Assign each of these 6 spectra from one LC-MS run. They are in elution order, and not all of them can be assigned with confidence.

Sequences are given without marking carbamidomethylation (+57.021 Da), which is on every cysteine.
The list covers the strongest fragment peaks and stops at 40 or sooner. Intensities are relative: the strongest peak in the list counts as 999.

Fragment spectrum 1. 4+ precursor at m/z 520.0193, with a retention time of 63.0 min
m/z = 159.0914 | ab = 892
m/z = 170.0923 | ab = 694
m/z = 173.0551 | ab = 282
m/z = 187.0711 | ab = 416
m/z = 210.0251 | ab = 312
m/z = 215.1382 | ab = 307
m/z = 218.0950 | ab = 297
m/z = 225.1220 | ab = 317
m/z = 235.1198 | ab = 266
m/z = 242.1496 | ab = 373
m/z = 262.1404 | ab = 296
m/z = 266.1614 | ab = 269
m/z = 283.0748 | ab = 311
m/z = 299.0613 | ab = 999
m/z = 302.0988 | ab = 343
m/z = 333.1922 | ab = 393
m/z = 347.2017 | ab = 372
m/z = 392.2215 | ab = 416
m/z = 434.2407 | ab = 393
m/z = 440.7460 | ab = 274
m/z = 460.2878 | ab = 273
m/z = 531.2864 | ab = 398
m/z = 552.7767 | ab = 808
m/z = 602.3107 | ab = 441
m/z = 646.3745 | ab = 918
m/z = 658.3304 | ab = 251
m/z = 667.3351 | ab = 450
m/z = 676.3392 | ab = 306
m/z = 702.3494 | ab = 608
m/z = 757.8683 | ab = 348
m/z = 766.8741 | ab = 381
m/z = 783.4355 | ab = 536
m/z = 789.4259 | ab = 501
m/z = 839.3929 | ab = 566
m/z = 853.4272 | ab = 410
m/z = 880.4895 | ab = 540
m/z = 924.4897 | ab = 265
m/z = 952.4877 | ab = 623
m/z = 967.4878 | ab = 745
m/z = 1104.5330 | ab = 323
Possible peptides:
#1 NMATRPYSIYPHGLTIDK [low]
Measured neutral mass: 2076.048 Da
Ion assignments:
a2: 218.0950
y2: 262.1404
y7++: 392.2215
y8++: 440.7460
y6: 646.3745
y7: 783.4355
y8: 880.4895

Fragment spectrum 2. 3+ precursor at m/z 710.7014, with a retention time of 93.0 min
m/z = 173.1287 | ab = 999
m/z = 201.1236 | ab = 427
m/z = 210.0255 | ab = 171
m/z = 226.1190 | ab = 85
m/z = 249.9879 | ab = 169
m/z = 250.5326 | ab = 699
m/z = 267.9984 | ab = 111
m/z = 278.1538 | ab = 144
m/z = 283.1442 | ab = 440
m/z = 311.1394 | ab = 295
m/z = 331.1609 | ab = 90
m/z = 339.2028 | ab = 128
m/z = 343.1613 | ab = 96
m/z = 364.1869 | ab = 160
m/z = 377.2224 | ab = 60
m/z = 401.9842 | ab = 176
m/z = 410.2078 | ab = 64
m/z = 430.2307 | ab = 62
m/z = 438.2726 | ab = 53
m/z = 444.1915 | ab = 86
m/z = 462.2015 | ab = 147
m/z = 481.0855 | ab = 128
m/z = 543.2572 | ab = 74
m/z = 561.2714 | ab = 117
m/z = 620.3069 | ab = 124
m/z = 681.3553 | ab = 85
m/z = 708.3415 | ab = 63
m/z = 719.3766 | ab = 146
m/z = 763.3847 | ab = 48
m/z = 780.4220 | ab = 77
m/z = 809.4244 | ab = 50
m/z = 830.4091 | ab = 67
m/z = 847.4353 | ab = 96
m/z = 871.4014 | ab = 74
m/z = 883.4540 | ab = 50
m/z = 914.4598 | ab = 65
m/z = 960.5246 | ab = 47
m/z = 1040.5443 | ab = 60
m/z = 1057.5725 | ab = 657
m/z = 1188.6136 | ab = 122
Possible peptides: none found
Measured neutral mass: 2129.082 Da

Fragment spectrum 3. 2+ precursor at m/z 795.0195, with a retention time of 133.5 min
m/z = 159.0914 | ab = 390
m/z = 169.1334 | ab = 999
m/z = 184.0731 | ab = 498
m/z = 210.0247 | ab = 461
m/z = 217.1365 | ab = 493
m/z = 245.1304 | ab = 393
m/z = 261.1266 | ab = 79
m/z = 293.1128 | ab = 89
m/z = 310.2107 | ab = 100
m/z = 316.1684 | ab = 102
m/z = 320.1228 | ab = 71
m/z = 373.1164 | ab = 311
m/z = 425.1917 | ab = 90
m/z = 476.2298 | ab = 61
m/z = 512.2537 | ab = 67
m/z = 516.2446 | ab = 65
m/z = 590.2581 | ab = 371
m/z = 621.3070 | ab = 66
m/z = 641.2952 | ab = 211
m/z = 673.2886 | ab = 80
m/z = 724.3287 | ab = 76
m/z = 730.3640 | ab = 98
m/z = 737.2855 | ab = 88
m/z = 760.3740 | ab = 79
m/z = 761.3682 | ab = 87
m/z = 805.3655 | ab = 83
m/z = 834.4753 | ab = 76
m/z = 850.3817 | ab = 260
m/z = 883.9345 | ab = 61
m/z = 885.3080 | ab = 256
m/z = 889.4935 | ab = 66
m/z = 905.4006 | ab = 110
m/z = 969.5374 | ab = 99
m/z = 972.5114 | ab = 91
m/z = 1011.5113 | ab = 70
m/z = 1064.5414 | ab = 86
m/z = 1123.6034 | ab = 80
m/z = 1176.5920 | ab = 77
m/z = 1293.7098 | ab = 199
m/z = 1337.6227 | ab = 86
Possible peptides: no reliable match
Measured neutral mass: 1588.024 Da

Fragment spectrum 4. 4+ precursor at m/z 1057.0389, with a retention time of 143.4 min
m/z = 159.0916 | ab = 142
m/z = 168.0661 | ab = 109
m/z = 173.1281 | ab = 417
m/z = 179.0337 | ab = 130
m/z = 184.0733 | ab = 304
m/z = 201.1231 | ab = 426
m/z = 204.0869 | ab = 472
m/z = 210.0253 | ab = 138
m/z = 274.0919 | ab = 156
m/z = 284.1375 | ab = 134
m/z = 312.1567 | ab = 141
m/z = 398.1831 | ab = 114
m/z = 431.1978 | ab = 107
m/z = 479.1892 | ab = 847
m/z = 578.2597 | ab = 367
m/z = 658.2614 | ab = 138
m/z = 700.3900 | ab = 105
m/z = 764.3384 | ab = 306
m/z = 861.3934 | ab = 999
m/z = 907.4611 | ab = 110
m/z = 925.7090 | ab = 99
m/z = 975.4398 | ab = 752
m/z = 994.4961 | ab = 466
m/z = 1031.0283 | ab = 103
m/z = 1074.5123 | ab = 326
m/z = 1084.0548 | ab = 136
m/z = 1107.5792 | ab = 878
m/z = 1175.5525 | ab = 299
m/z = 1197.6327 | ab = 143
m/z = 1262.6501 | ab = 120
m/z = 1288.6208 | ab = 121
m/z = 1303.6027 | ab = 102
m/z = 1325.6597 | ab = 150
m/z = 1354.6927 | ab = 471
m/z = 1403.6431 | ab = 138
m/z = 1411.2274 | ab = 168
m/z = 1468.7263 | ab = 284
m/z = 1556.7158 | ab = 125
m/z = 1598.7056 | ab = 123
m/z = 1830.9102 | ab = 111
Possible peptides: none found
Measured neutral mass: 4224.126 Da

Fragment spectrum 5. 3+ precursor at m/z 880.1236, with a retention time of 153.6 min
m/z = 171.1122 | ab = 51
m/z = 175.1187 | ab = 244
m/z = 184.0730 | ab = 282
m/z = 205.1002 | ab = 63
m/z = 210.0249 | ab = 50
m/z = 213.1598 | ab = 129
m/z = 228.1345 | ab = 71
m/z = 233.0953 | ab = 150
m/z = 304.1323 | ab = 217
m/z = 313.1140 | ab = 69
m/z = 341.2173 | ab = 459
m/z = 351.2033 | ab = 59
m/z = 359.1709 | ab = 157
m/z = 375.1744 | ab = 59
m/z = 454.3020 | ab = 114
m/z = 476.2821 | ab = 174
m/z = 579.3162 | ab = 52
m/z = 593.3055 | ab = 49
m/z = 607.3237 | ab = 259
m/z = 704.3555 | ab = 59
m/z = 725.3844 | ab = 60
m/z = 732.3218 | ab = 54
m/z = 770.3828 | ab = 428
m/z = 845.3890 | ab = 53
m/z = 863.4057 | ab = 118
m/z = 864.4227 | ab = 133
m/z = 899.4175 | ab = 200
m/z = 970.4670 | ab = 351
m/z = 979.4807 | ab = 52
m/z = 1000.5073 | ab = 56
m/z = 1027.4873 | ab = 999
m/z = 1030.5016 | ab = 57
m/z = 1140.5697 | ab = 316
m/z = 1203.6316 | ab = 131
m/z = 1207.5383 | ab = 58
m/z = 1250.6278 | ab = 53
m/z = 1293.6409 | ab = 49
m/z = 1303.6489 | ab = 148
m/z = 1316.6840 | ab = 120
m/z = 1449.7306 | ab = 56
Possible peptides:
#1 TMALPFSVTVNAIINSDGEVDLFGK [moderate]
Measured neutral mass: 2637.349 Da
Ion assignments:
a2: 205.1002
b2: 233.0953
b3: 304.1323
y3: 351.2033
y5: 579.3162
y9: 979.4807
y23++: 1203.6316
y12: 1293.6409

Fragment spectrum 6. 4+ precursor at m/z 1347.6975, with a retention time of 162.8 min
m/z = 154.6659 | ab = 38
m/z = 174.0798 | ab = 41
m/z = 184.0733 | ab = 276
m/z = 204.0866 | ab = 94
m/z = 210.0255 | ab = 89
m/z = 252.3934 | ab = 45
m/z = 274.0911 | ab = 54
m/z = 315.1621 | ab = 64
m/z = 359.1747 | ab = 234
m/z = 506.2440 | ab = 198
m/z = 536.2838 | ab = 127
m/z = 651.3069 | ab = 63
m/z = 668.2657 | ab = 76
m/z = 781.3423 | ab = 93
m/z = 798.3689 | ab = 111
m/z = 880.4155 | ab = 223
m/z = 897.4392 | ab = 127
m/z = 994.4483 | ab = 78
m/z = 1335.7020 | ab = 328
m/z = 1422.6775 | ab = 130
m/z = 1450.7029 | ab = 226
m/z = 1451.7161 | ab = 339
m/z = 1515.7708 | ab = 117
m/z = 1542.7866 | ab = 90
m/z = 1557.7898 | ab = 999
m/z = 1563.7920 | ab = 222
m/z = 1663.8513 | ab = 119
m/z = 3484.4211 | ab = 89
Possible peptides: no confident match
Measured neutral mass: 5386.761 Da

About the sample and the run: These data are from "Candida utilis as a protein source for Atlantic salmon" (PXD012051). Derived from Salmo salar. Sample details: material: blood plasma. The digesting enzyme was trypsin. Instrument = Q Exactive.